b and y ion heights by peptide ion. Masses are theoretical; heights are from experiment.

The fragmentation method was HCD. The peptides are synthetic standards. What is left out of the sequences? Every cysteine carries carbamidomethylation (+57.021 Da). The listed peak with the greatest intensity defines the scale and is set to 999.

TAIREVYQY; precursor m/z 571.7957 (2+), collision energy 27
> 173.092 155 b2
> 182.081 374 y1
> 286.176 13 b3
> 310.140 123 y2
> 335.698 84 b6++
> 417.229 80 b7++
> 442.277 54 b4
> 473.203 45 y3
> 481.259 90 b8++
> 571.320 109 b5
> 670.388 817 b6
> 833.452 999 b7
> 857.415 62 y6
> 961.510 531 b8
> 970.499 122 y7
> 1041.536 14 y8

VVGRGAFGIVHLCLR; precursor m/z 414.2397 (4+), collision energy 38
> 175.119 257 y1
> 199.144 34 b2
> 281.163 8 y4++
> 288.203 65 y2
> 349.692 476 y5++
> 399.226 50 y6++
> 448.234 440 y3
> 484.279 20 y8++
> 485.938 17 y13+++
> 518.961 28 y14+++
> 540.325 16 b6
> 561.318 999 y4
> 698.377 775 y5
> 740.416 9 b14++
> 744.415 23 b8
> 797.445 222 y6
> 857.499 172 b9
> 910.529 15 y7
> 967.551 33 y8
> 1114.619 9 y9

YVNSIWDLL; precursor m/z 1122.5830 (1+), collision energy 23
> 377.182 146 b3
> 464.214 289 b4
> 546.292 249 y4
> 577.298 512 b5
> 763.377 395 b6
> 878.404 675 b7
> 991.488 999 b8

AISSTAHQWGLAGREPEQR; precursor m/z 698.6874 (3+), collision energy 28
> 175.119 24 y1
> 185.128 168 b2
> 272.160 47 b3
> 303.178 145 y2
> 460.240 8 b5
> 471.741 8 y8++
> 529.273 45 y4
> 531.277 6 b6
> 556.794 35 y10++
> 649.834 87 y11++
> 658.315 6 y5
> 668.336 39 b7
> 713.863 151 y12++
> 782.392 355 y13++
> 783.395 96 b15++
> 796.395 29 b8
> 817.911 247 y14++
> 868.435 151 y15++
> 896.442 143 b17++
> 911.951 171 y16++
> 955.467 999 y17++
> 982.474 9 b9
> 1280.638 5 b13

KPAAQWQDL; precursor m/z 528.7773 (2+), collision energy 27
> 132.102 462 y1
> 226.155 127 b2
> 247.129 957 y2
> 248.648 10 b5++
> 297.192 166 b3
> 341.687 216 b6++
> 368.229 244 b4
> 375.187 123 y3
> 405.716 169 b7++
> 463.230 373 b8++
> 496.288 906 b5
> 561.267 77 y4
> 682.367 773 b6
> 689.325 30 y5
> 810.426 999 b7
> 831.400 10 y7
> 925.453 661 b8
> 928.452 21 y8

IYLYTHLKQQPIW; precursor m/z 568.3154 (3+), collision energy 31
> 205.097 491 y1
> 277.155 999 b2
> 318.181 96 y2
> 390.239 86 b3
> 415.234 422 y3
> 516.797 7 b8++
> 525.298 170 y8++
> 543.293 37 y4
> 553.302 8 b4
> 575.822 122 y9++
> 580.827 38 b9++
> 644.856 50 b10++
> 654.350 8 b5
> 657.354 123 y10++
> 693.382 248 b11++
> 713.896 302 y11++
> 749.924 17 b12++
> 791.409 105 b6
> 795.427 190 y12++
> 799.446 123 y6
> 904.493 33 b7
> 912.530 100 y7
> 1032.588 21 b8
> 1049.589 65 y8
> 1150.637 45 y9
> 1288.705 19 b10
> 1313.700 14 y10
> 1385.758 13 b11

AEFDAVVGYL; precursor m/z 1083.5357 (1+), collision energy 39
> 132.102 23 y1
> 201.087 999 b2
> 295.165 137 y2
> 348.155 251 b3
> 463.182 602 b4
> 534.219 331 b5
> 633.288 51 b6

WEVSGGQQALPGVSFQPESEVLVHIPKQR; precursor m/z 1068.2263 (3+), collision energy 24
> 175.119 17 y1
> 303.178 6 y2
> 316.129 118 b2
> 389.738 15 y6++
> 415.198 50 b3
> 439.272 8 y7++
> 495.814 14 y8++
> 502.230 19 b4
> 528.325 132 y4
> 545.348 8 y9++
> 559.251 6 b5
> 609.870 6 y10++
> 641.409 37 y5
> 653.385 11 y11++
> 717.907 6 y12++
> 744.331 41 b7
> 766.433 106 y13++
> 778.468 63 y6
> 830.462 17 y14++
> 872.390 32 b8
> 877.537 21 y7
> 903.997 25 y15++
> 943.427 66 b9
> 947.513 89 y16++
> 990.621 21 y8
> 997.047 7 y17++
> 1025.558 25 y18++
> 1056.511 208 b10
> 1074.084 999 y19++
> 1089.689 6 y9
> 1130.626 162 y20++
> 1153.564 5 b11
> 1166.145 124 y21++
> 1210.585 5 b12
> 1230.174 68 y22++
> 1281.635 9 b24++
> 1294.203 22 y23++
> 1309.654 21 b13
> 1322.714 29 y24++
> 1338.177 11 b25++
> 1351.225 60 y25++
> 1394.741 80 y26++
> 1444.275 36 y27++
> 1508.796 4 y28++
> 1531.859 29 y13
> 1671.812 15 b16